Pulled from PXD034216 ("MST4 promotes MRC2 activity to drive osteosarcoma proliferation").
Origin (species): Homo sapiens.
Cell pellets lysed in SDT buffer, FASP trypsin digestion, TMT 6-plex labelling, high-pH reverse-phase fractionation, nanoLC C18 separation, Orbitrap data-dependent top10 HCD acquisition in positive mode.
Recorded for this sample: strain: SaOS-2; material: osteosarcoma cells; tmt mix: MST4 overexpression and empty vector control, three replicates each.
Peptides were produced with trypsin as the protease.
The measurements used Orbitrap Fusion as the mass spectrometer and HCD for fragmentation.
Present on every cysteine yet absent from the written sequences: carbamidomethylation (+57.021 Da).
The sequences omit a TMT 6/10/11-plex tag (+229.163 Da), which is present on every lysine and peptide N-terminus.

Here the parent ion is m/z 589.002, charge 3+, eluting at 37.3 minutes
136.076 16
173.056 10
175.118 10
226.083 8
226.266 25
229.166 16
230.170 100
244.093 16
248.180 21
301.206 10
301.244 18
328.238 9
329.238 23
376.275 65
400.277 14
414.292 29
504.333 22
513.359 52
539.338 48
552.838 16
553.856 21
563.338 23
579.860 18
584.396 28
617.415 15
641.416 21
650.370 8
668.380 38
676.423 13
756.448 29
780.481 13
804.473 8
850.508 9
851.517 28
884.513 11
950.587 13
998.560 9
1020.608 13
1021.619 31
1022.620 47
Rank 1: AIVAGDQNVEYK
Reliability: 0.99
Explained intensity: 51%; Cleavages seen: 10 of 11; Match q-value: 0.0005; Protein match: Four and a half LIM domains protein 1 (FHL1, Q13642)
Peak assignments: 136.076: imm(Y) | 230.170: intact tag | 244.093: int(AGD) | 301.206: b1+ | 376.275: y1+ | 414.292: b2+ | 513.359: b3+ | 539.338: y2+ | 584.396: b4+ | 641.416: b5+ | 650.370: y3-H2O+ | 668.380: y3+ | 756.448: b6+ | 884.513: b7+